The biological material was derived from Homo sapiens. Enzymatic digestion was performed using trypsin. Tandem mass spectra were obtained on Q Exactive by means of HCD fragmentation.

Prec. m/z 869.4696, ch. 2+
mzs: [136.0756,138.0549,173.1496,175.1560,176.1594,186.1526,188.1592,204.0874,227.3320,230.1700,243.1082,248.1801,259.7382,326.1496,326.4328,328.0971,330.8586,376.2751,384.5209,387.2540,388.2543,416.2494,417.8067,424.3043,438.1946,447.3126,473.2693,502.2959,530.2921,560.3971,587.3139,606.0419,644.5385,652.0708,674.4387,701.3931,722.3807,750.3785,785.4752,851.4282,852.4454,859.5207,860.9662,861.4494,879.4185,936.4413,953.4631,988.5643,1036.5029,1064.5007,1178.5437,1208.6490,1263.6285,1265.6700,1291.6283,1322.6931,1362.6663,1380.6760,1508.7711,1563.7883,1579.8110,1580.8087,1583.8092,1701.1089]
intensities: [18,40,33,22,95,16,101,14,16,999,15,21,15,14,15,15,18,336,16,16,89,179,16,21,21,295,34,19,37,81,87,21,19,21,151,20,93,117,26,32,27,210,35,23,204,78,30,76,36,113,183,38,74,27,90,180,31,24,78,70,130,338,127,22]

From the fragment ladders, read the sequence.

The precursor has m/z 869.4696 and charge 2+, which gives a neutral mass of 1736.925 Da.

y ions: C-terminus first, starting mass water plus a proton (19.018):
y1 376.2751: +357.2573 = K(+229.16)
y2 447.3126: +71.0375 = A
y3 560.3971: +113.0845 = L/I
y4 674.4387: +114.0416 = N
y6 859.5207: +185.0820 = a gap (could be A + N, or G + Q, in either order)
y7 988.5643: +129.0436 = E
y9 1208.6490: +220.0847 = a gap (could be G + Y, in either order)
y10 1265.6700: +57.0210 = G
y11 1322.6931: +57.0231 = G
Whole peptide (MH+) minus the last y ion: 415.24 = W with the terminal +229.16

b series | from N-terminus | start H+ (1.007):
b1 416.2494: +415.2421 = W with the terminal +229.16
b2 473.2693: +57.0199 = G
b3 530.2921: +57.0228 = G
b4 587.3139: +57.0218 = G
b5 750.3785: +163.0646 = Y
b6 879.4185: +129.0400 = E
b7 936.4413: +57.0228 = G
b8 1064.5007: +128.0594 = Q
b9 1178.5437: +114.0430 = N
b10 1291.6283: +113.0846 = L/I
b11 1362.6663: +71.0380 = A
From the final b ion to the full peptide (MH+, water subtracted): 357.26 = K(+229.16)

Result: (+229.16)-WGGGYEGQNLAK(+229.16), 1736.925 Da (calculated). These steps cannot tell L from I.

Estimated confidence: secure, 99%
Fragment matches:
376.2751 y1
447.3126 y2
560.3971 y3
674.4387 y4
859.5207 y6
988.5643 y7
1208.6490 y9
1265.6700 y10
1322.6931 y11
416.2494 b1
473.2693 b2
530.2921 b3
587.3139 b4
750.3785 b5
879.4185 b6
936.4413 b7
1064.5007 b8
1178.5437 b9
1291.6283 b10
1362.6663 b11
785.4752 y5-17
388.2543 a1
502.2959 a3
722.3807 a5
851.4282 a6
1036.5029 a8
1263.6285 a10
243.1082 internal-QN
136.0756 Imm-Y
230.1700 cleaved tag